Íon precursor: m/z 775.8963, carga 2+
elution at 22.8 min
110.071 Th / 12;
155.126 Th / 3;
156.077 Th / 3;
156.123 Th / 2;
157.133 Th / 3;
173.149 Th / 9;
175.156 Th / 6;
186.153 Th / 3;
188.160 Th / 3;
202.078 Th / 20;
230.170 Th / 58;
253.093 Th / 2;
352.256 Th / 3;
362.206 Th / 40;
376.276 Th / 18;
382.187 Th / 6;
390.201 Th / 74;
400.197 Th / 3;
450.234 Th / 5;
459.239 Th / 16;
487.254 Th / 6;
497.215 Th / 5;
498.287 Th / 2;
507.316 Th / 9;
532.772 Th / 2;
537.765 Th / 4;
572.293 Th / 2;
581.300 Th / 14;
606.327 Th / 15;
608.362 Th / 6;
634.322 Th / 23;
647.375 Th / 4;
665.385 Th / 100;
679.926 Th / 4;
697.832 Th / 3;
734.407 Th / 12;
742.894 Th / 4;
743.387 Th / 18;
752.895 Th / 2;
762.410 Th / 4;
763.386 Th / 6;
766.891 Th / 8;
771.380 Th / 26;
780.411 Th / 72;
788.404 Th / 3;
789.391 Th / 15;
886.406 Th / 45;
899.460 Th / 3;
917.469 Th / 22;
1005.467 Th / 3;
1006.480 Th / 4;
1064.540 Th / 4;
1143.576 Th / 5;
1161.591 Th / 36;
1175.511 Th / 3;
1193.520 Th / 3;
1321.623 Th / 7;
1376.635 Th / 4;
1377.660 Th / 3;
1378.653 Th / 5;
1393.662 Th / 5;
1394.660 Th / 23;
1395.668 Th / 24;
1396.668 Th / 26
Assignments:
376.276 → y1
507.316 → y2
608.362 → y3
665.385 → y4
780.411 → y5
917.469 → y6
459.239 → y6^2
1064.540 → y7
532.772 → y7^2
1161.591 → y8
581.300 → y8^2
390.201 → b1
487.254 → b2
634.322 → b3
771.380 → b4
886.406 → b5
1175.511 → b8
647.375 → y4-H2O
763.386 → y5-NH3
899.460 → y6-H2O
450.234 → y6-H2O^2
1143.576 → y8-H2O
572.293 → y8-H2O^2
362.206 → a1
606.327 → a3
743.387 → a4
766.891 → precursor-H2O^2
253.093 → internal HN[Deamidated]
382.187 → internal PFH
497.215 → internal PFHN[Deamidated]
110.071 → imm. H
230.170 → cleaved tag
Putative IDs:
#1 [TMT6plex]-C[Carbamidomethyl]PFHN[Deamidated]GTMK[TMT6plex] 0.99
PTMs: a TMT 6/10/11-plex tag on the N-terminus, carbamidomethylation on C1, deamidation on N5 and a TMT 6/10/11-plex tag on K9; Elemental formula: C62[13C]8H109N15[15N]2O18S2; Precursor mass error: -0.4 ppm; Matched intensity: 75%; Bond coverage: 8 of 8; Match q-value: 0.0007; Observed mass: 1549.778 Da

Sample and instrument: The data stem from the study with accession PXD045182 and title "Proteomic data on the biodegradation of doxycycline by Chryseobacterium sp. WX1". Sampled organism(s): Chryseobacterium sp. P567. Conditions of this sample: strain: WX1; material: cells; time: 24 h; medium: doxycycline degradation medium. Cleavage enzyme: trypsin. Fragmentation was carried out by HCD, with Orbitrap Exploris 480 as the instrument.